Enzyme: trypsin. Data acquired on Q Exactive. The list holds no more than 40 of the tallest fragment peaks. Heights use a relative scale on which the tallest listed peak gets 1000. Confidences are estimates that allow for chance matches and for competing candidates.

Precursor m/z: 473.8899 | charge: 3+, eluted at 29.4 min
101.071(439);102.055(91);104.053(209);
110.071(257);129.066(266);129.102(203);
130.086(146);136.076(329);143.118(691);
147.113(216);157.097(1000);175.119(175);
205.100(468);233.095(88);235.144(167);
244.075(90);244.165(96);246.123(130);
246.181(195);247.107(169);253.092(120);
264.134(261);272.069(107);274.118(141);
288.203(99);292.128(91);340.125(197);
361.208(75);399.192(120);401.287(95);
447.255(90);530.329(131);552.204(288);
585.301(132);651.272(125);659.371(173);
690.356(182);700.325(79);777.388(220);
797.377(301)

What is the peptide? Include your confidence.
TMQYVPN(deam)SHDVK 99%

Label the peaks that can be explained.
101.071: imm Q | 104.053: imm M | 110.071: imm H | 129.102: y(1)-H2O | 130.086: y(1)-NH3 | 136.076: imm Y | 147.113: y(1) | 205.100: a(2) | 233.095: b(2) | 246.181: y(2) | 340.125: N(deam)SH internal | 361.208: y(3) | 399.192: y(7)^2 | 552.204: PN(deam)SHD internal | 585.301: y(5) | 651.272: PN(deam)SHDV internal | 700.325: y(6) | 797.377: y(7)

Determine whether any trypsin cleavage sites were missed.
No missed sites.